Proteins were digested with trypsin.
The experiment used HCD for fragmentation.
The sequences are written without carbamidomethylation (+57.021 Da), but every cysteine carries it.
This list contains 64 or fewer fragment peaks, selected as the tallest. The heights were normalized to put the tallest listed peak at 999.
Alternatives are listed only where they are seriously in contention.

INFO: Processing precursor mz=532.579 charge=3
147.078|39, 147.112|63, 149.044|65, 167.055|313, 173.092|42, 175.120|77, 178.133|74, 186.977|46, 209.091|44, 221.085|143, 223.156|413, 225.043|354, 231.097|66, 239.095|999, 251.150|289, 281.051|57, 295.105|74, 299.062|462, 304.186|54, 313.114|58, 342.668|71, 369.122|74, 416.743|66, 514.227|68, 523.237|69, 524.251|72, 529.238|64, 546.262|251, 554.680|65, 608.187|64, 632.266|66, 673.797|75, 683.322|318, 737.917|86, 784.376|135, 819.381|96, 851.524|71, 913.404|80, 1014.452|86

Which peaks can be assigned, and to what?
175.12 → y1+
223.16 → a2+
251.15 → b2+
529.24 → y4-NH3+
546.26 → y4+
683.32 → b6+
784.38 → y6+
913.40 → b8+
1014.45 → y8+

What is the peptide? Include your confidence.
1. HLAMETETHQQDR | secure

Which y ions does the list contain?
y1, y4, y6 and y8.

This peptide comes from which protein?
MCP chemotaxis protein (MCP, Q6MKA3, Bdellovibrio bacteriovorus), residues 78 to 90.

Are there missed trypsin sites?
It has none.